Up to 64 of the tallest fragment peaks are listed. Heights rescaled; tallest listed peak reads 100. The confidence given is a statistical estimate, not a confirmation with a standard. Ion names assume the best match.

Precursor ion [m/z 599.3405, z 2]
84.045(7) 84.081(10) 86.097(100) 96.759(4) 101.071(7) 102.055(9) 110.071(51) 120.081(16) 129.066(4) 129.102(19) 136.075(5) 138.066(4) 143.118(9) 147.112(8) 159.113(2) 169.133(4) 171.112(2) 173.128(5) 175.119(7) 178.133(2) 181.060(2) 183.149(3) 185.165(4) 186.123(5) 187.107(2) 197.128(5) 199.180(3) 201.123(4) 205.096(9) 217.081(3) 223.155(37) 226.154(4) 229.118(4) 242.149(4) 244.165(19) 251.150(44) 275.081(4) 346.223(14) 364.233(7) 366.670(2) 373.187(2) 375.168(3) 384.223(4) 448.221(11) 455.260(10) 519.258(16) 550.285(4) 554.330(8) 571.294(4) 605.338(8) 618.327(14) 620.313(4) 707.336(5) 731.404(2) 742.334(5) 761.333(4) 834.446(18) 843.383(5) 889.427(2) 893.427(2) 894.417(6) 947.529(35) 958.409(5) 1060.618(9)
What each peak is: 86.097 = immonium L/I, 110.071 = immonium H, 251.150 = b2, 223.155 = a2, 947.529 = y8, 834.446 = y7, 346.223 = b3-H2O, 143.118 = int. LG-CO, 1060.618 = y9, 605.338 = y5, 101.071 = immonium Q, 175.119 = y1, 84.045 = immonium Q-NH3, 364.233 = b3, 136.075 = immonium Y, 171.112 = int. LG
Suggested sequence: HLITQPLGYR
Confidence: 99%
Could also be: n/a
PTMs: none
Elemental formula: C55H88N16O14
Monoisotopic mass: 1196.6666 Da
Bond coverage: 5 of 9
Order taken from the database: T4-Q5, P6-Y9

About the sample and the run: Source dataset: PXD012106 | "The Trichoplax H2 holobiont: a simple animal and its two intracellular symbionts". In terms of species, the sample is from Trichoplax sp. H2. Sample conditions: material: whole animals. Proteins were digested with trypsin. Which instrument and fragmentation? Q Exactive and HCD.